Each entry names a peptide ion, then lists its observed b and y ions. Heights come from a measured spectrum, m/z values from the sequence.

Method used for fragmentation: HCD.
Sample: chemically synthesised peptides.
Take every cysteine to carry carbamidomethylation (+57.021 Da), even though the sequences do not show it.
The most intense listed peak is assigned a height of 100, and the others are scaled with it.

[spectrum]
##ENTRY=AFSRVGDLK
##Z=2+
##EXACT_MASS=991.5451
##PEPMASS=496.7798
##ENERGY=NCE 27
147.113[17] [y1]
219.113[3] [b2]
260.197[66] [y2]
306.145[1] [b3]
367.185[1] [b7 2+]
375.224[1] [y3]
387.727[1] [y7 2+]
423.727[1] [b8 2+]
432.245[1] [y4]
461.261[3] [y8 2+]
462.246[2] [b4]
531.314[1] [y5]
561.314[1] [b5]
618.336[1] [b6]
687.415[1] [y6]
733.363[100] [b7]
774.447[8] [y7]
846.447[15] [b8]
921.515[1] [y8]

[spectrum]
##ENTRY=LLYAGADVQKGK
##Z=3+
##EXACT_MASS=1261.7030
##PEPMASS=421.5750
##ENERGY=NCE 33
147.113[6] [y1]
204.134[23] [y2]
227.175[38] [b2]
280.182[5] [y5 2+]
332.229[43] [y3]
337.695[12] [y6 2+]
373.214[13] [y7 2+]
390.239[3] [b3]
401.725[44] [y8 2+]
437.243[45] [y9 2+]
460.288[30] [y4]
518.775[20] [y10 2+]
559.356[35] [y5]
575.317[2] [y11 2+]
674.383[43] [y6]
704.361[1] [b7]
745.420[18] [y7]
802.442[100] [y8]
803.430[39] [b8]
873.479[62] [y9]
1036.542[4] [y10]

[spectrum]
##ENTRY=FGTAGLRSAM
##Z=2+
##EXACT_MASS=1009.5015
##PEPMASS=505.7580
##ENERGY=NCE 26
150.058[18] [y1]
205.097[26] [b2]
221.095[4] [y2]
306.145[24] [b3]
308.127[2] [y3]
353.189[3] [y7 2+]
377.182[8] [b4]
395.714[1] [b8 2+]
403.713[18] [y8 2+]
431.233[5] [b9 2+]
432.224[2] [y9 2+]
434.203[2] [b5]
464.229[15] [y4]
577.313[15] [y5]
634.334[100] [y6]
703.389[5] [b7]
705.371[58] [y7]
790.421[2] [b8]
806.419[35] [y8]
861.458[17] [b9]
863.440[38] [y9]

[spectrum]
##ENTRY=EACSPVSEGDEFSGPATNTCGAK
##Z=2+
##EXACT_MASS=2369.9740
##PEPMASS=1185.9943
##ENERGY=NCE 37
147.113[18] [y1]
201.087[20] [b2]
218.150[10] [y2]
275.171[35] [y3]
361.118[34] [b3]
435.202[75] [y4]
448.150[12] [b4]
536.250[72] [y5]
644.271[10] [b6]
650.293[81] [y6]
751.340[76] [y7]
822.377[11] [y8]
917.367[10] [b9]
919.430[84] [y9]
976.452[100] [y10]
1063.484[64] [y11]
1210.552[33] [y12]
1339.595[17] [y13]
1454.622[13] [y14]
1511.643[26] [y15]
1727.718[14] [y17]

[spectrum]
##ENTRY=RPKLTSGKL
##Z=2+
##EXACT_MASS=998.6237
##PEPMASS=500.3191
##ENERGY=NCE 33
132.102[3] [y1]
254.161[5] [b2]
260.197[11] [y2]
317.218[4] [y3]
370.724[2] [b7 2+]
382.256[4] [b3]
404.250[5] [y4]
434.772[100] [b8 2+]
495.340[11] [b4]
596.388[12] [b5]
683.420[11] [b6]
740.441[54] [b7]
843.530[5] [y8]
868.536[8] [b8]

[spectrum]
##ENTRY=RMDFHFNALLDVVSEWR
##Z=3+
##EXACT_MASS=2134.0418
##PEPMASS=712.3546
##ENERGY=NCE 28
175.119[5] [y1]
344.155[12] [b5 2+]
361.198[11] [y2]
403.176[10] [b3]
417.689[10] [b6 2+]
474.711[41] [b7 2+]
490.241[4] [y3]
510.229[100] [b8 2+]
550.244[4] [b4]
566.771[55] [b9 2+]
577.273[18] [y4]
623.313[17] [b10 2+]
651.346[1] [y11 2+]
676.341[29] [y5]
680.827[52] [b11 2+]
687.303[15] [b5]
730.361[14] [b12 2+]
775.410[15] [y6]
779.895[5] [b13 2+]
793.410[2] [y13 2+]
823.411[2] [b14 2+]
834.372[2] [b6]
866.944[4] [y14 2+]
887.933[1] [b15 2+]
890.437[46] [y7]
924.457[4] [y15 2+]
1003.521[40] [y8]
1019.452[3] [b8]
1116.605[13] [y9]
1132.536[3] [b9]
1187.642[6] [y10]
1301.685[6] [y11]
1448.753[1] [y12]

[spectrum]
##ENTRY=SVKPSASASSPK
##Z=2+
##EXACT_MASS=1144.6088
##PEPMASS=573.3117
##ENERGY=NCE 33
147.113[1] [y1]
187.108[3] [b2]
244.166[8] [y2]
315.203[1] [b3]
331.198[3] [y3]
412.255[1] [b4]
416.214[7] [y9 2+]
418.230[3] [y4]
480.261[33] [y10 2+]
489.267[2] [y5]
499.287[1] [b5]
529.796[1] [y11 2+]
576.299[3] [y6]
647.336[3] [y7]
728.394[1] [b8]
734.368[7] [y8]
815.426[1] [b9]
831.421[100] [y9]
902.458[1] [b10]
959.516[7] [y10]